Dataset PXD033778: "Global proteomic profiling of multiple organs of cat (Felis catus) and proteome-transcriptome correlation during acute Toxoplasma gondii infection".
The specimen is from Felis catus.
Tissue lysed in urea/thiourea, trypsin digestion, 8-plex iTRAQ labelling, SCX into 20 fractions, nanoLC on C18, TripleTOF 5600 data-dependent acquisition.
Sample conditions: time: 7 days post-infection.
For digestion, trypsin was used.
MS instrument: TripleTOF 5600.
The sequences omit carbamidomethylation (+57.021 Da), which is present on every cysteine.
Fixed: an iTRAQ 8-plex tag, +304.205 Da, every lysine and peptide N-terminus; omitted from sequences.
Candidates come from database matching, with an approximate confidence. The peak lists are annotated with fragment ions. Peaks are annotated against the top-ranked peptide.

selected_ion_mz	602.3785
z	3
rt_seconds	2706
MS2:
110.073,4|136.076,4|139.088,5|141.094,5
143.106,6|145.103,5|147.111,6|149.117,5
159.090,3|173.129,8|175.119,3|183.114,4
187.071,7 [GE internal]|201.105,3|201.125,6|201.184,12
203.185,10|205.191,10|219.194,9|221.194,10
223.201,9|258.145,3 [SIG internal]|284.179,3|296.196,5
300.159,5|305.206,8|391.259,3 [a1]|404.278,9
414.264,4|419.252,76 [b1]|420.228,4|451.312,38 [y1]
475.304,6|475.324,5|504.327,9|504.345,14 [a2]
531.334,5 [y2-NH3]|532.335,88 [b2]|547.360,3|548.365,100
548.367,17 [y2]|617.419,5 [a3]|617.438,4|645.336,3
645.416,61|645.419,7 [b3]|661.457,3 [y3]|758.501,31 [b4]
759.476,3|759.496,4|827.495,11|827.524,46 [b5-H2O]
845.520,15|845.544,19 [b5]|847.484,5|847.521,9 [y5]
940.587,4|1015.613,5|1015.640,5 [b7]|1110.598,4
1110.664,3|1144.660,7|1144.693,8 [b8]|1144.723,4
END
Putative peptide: NILLSIGELPK, very strong
Elemental formula: C69[13C]14H145N19[15N]2O22; Bonds covered: 10 of 10; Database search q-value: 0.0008; From protein: Microsomal triglyceride transfer protein large subunit (MTTP, A0ABI7ZNJ9); Location: 559-569; Taxon: Felis catus; Order not fixed by the main ion series: none